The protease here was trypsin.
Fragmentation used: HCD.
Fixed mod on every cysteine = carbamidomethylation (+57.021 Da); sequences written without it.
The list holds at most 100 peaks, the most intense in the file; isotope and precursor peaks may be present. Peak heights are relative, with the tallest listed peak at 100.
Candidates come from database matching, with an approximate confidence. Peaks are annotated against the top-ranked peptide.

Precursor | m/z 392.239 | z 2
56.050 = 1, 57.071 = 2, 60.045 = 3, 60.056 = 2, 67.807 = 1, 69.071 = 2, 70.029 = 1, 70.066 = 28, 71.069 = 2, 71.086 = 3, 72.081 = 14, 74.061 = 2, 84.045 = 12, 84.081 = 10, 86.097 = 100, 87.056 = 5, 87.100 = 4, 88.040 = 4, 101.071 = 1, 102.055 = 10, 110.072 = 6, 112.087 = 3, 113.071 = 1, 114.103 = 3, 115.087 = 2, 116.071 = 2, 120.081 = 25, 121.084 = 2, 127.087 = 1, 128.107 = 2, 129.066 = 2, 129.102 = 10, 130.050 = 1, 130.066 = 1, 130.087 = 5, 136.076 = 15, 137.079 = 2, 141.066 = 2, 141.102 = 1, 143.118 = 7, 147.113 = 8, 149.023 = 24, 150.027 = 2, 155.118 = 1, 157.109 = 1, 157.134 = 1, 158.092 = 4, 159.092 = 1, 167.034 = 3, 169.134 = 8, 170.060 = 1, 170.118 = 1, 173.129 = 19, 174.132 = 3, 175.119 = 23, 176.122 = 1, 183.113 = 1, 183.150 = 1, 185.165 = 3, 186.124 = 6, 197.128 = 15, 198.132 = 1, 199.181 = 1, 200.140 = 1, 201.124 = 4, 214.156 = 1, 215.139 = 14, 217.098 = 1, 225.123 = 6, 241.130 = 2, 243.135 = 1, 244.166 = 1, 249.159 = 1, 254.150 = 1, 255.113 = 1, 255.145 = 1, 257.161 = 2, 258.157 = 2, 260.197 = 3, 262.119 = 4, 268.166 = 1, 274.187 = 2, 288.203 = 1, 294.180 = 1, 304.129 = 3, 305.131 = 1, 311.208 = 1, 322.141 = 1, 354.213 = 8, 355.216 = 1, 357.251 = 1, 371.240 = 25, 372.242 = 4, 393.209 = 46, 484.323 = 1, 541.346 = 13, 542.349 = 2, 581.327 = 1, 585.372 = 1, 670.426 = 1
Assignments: 175.119 y1, 274.187 y2, 371.240 y3, 484.323 y4, 541.346 y5, 243.135 b2, 157.109 y1-H2O, 158.092 y1-NH3, 257.161 y2-NH3, 354.213 y3-NH3, 225.123 b2-H2O, 102.055 a1, 215.139 a2, 169.134 int(PV-CO), 197.128 int(PV), 268.166 int(GLP), 70.066 immonium P, 72.081 immonium V, 84.045 immonium E-H2O, 86.097 immonium L/I, 112.087 immonium R-NH3, 71.069 immonium P+i, 87.100 immonium L/I+i, 176.122 y1+i, 198.132 int(PV)+i, 355.216 y3-NH3+i, 372.242 y3+i, 542.349 y5+i
Candidate peptides:
* ELGLPVR - 98%
Modified residues: none
Bond coverage: 5 of 6
Neutral mass: 782.463 Da
Residues the ladder does not order: E1-L2